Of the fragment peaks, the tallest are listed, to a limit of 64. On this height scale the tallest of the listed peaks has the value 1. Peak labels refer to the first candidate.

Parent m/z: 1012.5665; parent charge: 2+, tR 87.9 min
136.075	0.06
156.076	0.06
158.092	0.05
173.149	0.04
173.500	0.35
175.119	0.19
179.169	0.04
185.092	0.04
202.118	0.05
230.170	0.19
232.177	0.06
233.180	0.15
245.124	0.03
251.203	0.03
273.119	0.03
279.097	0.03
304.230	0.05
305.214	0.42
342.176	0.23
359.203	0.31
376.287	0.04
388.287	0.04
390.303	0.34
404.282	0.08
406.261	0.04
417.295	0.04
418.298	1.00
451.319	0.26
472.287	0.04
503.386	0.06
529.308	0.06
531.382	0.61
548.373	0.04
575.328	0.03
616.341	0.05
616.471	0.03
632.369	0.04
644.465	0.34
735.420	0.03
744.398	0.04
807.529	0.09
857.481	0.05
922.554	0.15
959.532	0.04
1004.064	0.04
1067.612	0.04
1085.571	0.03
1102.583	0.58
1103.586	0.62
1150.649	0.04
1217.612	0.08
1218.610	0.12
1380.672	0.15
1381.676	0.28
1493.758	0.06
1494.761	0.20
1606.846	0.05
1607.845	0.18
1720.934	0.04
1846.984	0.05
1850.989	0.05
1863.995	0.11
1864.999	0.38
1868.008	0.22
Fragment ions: 136.075 = Imm-Y | 158.092 = y1-NH3 | 175.119 = y1 | 185.092 = int PS | 245.124 = y2-NH3 | 273.119 = int QSG | 279.097 = int YD | 305.214 = whole tag | 342.176 = y3-NH3 | 359.203 = y3 | 390.303 = a1 | 418.298 = b1 | 472.287 = y4 | 503.386 = a2 | 529.308 = y5 | 531.382 = b2 | 616.341 = y6 | 616.471 = a3 | 644.465 = b3 | 744.398 = y7 | 807.529 = b4 | 857.481 = y8 | 922.554 = b5 | 1004.064 = prec-NH3 2+ | 1102.583 = y11 | 1103.586 = y11 iso1 | 1217.612 = y12 | 1380.672 = y13 | 1493.758 = y14 | 1606.846 = y15
Peptide matches:
* [+304.2071]-LLIYDGSTLQSGIPSR - 0.99
Mods: a TMTpro tag on the N-terminus; Formula: C84[13C]7H151N21[15N]2O28; Error: -4.4 ppm; Observed mass: 2023.118 Da; Order taken from the database: G6-T8, P14-S15

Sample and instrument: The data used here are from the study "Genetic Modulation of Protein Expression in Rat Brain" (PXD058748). Sample: Rattus norvegicus. Experimental condition: material: whole brain. Cleaved with trypsin. The instrument in this experiment was Orbitrap Fusion; ions were fragmented by HCD.